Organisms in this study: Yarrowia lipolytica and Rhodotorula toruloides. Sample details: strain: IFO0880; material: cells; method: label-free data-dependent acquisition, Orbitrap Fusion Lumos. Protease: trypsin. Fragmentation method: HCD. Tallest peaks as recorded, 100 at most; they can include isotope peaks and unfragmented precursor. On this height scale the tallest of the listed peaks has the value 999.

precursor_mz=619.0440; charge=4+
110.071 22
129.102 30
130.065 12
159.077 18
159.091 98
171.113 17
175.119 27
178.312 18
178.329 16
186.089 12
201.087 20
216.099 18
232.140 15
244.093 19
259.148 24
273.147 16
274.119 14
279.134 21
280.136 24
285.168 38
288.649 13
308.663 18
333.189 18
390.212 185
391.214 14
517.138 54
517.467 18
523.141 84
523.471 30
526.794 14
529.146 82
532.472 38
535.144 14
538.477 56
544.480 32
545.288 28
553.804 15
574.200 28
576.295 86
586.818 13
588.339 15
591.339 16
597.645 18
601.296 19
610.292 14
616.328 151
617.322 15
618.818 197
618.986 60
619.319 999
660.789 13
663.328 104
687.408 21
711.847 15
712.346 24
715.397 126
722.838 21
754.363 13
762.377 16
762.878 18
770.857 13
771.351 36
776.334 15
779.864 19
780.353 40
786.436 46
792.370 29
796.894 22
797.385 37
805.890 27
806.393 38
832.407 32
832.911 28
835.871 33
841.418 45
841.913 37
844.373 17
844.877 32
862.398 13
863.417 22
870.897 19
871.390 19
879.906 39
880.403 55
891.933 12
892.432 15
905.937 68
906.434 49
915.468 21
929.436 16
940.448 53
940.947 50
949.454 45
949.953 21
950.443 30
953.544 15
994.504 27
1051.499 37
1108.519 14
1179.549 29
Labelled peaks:
ion	m/z
imm(H)	110.071
int. SA	159.077
imm(W)	159.091
int. AV	171.113
y1	175.119
int. NA	186.089
int. AE	201.087
int. GTG	216.099
y2	232.140
int. EN	244.093
b4++	273.147
int. SW	274.119
y5-NH3++	280.136
b2	285.168
y5++	288.649
b5++	308.663
y3	333.189
y4	390.212
y4 M+1	391.214
b4	545.288
y5	576.295
b5	616.328
y6	663.328
b13++	711.847
b13++ M+1	712.346
b6	715.397
y14++	722.838
b14++	762.377
b14++ M+1	762.878
y15-H2O++	770.857
y15-NH3++	771.351
y15++	779.864
b7	786.436
y7	792.370
b15-H2O++	796.894
b15-NH3++	797.385
b15++	805.890
b15++ M+1	806.393
b16-H2O++	832.407
b16-H2O++ M+1	832.911
y16-NH3++	835.871
b16++	841.418
b16++ M+1	841.913
y16++	844.373
y16++ M+1	844.877
y8	863.417
y17-H2O++	870.897
y17++	879.906
y17++ M+1	880.403
b17++	905.937
b17++ M+1	906.434
b8	915.468
y18++	929.436
b18-H2O++	940.448
b18-H2O++ M+1	940.947
b18++	949.454
b18++ M+1	949.953
y9	950.443
y10	1051.499
y11	1179.549
Peptide candidates:
1. RQPYAVAENAGHQTSAESWGTGR (very strong)
Error: -2.5 ppm | Explained intensity: 51% | Measured neutral mass: 2472.147 Da | Residues whose order the peaks leave open: R1-Q2, P3-Y4, A10-H12